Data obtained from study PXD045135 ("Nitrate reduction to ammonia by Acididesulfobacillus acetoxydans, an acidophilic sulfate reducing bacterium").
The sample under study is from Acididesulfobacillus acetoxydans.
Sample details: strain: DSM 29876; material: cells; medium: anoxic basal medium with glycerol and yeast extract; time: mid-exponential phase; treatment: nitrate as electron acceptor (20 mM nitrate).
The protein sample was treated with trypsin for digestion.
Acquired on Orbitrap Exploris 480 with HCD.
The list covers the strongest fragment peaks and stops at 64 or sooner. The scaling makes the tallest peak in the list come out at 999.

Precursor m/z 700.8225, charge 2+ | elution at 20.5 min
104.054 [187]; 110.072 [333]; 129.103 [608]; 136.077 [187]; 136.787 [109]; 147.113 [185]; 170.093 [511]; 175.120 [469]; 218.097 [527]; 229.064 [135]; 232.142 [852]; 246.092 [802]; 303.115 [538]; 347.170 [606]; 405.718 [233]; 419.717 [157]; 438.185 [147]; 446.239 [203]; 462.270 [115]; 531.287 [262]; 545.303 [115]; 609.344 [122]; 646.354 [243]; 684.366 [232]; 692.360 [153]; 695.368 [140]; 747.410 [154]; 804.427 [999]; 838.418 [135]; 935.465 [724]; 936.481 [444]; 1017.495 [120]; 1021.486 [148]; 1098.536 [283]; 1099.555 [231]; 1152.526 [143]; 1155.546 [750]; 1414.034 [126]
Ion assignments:
ion	m/z
M immonium	104.05
Y immonium	136.08
y1	175.12
a2	218.10
b2-NH3	229.06
y2	232.14
b2	246.09
b3	303.12
y3	347.17
y4	446.24
y5	545.30
y6	646.35
y7	747.41
y8	804.43
y9	935.47
y10	1098.54
y11	1155.55
Putative peptide: NMGYMGTTVVN(deam)GR (prob. 0.99)
Elemental formula: C57H93N17O20S2
Monoisotopic mass: 1399.6224 Da
Error: +5.7 ppm
Intensity explained: 63%
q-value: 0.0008
Residues the ladder does not order: N1-M2